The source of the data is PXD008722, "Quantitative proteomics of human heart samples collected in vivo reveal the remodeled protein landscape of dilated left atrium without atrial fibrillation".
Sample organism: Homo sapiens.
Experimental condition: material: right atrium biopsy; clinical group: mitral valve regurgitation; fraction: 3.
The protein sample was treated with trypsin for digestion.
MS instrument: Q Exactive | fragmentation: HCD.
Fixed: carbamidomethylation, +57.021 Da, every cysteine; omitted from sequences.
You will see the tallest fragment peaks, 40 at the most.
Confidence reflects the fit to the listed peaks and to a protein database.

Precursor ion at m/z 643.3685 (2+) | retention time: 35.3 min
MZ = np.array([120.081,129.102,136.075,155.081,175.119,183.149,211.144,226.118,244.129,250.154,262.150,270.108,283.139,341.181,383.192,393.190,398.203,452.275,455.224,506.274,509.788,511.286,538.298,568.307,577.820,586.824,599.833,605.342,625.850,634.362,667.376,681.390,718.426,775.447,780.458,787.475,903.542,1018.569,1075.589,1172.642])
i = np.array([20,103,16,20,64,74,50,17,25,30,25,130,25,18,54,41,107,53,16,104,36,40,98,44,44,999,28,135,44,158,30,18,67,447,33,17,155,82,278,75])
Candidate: LPGDKGLVLMSR (0.99)
Mods: none
Bond coverage: 11 of 11
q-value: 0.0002
What each peak is: y1 (175.119) | y2 (262.150) | y3 (393.190) | y4 (506.274) | y5 (605.342) | y6 (718.426) | y7 (775.447) | y8 (903.542) | y8++ (452.275) | y9 (1018.569) | y9++ (509.788) | y10 (1075.589) | y10++ (538.298) | y11 (1172.642) | y11++ (586.824) | b2 (211.144) | b4 (383.192) | b5 (511.286) | b6 (568.307) | b7 (681.390) | b8 (780.458) | y11-H2O++ (577.820) | b3-H2O (250.154) | a2 (183.149) | precursor-H2O++ (634.362) | internal PG (155.081) | internal DK (244.129) | internal PGD (270.108) | internal PGDK (398.203) | internal PGDKG (455.224)